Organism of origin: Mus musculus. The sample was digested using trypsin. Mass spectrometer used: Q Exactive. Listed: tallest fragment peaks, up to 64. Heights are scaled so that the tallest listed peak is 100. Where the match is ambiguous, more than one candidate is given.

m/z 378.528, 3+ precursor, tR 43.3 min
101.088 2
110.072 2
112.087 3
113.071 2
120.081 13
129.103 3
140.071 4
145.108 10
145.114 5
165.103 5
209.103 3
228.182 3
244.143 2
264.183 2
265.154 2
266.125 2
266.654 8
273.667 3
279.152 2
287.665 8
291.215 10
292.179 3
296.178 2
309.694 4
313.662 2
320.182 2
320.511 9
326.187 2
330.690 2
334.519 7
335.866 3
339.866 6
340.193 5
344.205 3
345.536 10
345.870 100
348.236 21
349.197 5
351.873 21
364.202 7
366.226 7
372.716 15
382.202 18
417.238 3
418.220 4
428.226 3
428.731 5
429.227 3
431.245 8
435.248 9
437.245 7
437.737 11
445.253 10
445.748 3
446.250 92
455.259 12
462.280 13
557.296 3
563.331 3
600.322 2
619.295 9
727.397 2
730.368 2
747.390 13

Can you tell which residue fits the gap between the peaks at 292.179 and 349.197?
The gap comes to 57.018. The residue that fits is glycine (G), residue mass 57.021.

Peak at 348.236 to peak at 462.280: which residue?
The step is 114.044; asparagine (N) has residue mass 114.043 and matches it.

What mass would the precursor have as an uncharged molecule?
1132.562 Da, where the mass equals 3 times (m/z − 1.00728).

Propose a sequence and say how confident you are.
{"(itraq4)-FGS(ph)RNGK(itraq4)": "99%"}

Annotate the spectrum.
112.087 [immonium R-NH3]; 120.081 [immonium F]; 145.108 [cleaved tag]; 264.183 [a1+]; 287.665 [b4-H3PO4++]; 291.215 [y1+]; 292.179 [b1+]; 309.694 [y4++]; 344.205 [y5-H3PO4++]; 345.870 [p-H3PO4+++]; 348.236 [y2+]; 349.197 [b2+]; 372.716 [y6-H3PO4++]; 418.220 [b3-H3PO4+]; 445.253 [y3-NH3+]; 462.280 [y3+]

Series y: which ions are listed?
y1, y2, y3 and y4.

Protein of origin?
Peptidyl-prolyl cis-trans isomerase A (Ppia, P17742), residues 145 to 151.

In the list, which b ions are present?
b1 and b2.

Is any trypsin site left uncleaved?
The count is 1, after R4.